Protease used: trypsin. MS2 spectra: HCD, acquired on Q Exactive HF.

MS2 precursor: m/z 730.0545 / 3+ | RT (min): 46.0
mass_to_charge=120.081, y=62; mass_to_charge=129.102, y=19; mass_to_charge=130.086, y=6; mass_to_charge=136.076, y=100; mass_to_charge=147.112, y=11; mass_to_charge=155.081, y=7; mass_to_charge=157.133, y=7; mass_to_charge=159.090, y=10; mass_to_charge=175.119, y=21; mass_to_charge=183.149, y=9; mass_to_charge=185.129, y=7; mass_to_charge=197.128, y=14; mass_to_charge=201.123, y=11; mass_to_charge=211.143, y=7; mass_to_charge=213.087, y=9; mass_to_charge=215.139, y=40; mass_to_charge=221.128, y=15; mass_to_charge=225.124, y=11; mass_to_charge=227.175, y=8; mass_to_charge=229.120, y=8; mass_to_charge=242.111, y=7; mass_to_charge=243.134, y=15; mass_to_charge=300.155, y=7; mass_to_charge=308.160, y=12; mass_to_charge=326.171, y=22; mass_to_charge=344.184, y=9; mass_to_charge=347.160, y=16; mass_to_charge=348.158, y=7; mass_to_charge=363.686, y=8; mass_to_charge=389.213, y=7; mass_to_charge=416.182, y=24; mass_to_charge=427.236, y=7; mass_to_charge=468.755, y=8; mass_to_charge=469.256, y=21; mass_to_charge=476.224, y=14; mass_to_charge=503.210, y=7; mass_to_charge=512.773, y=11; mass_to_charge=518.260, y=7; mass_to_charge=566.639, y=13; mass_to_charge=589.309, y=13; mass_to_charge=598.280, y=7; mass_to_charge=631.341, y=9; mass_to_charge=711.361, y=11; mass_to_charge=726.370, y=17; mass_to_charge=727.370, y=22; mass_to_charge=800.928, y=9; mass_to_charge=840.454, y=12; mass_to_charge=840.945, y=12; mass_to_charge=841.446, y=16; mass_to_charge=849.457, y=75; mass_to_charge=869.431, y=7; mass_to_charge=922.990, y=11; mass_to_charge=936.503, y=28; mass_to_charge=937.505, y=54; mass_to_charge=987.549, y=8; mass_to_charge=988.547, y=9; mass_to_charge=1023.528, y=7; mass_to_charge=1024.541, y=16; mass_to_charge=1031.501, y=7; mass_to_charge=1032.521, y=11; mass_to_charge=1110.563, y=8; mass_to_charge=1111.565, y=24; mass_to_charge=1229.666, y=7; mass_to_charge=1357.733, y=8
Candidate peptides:
1. ELTFPGSVQEIDKLLENQK [confident, 99%]
Formula: C97H158N24O33
Calculated mass: 2187.1423 Da
Precursor error: -0.3 ppm
Explained intensity: 39%
Cleavages seen: 11 of 18
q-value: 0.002
Measured neutral mass: 2187.142 Da
Matched peaks: y1 +K 147.112; y3 +NQ 389.213; y4 +E 518.260; y5 +L 631.341; y8 +DKL 987.549; y10 +EI 1229.666; y11 +Q 1357.733; y14++ +GSV 800.928; y15++ +P 849.457; y16++ +F 922.990; b2 +EL 243.134; b3 +T 344.184; y1-H2O 129.102; y1-NH3 130.086; y15-H2O++ 840.454; y15-NH3++ 840.945; b2-H2O 225.124; b3-H2O 326.171; a2 215.139; PGSVQE internal 598.280; immonium F 120.081; y15-NH3++ M+1 841.446; y8 M+1 988.547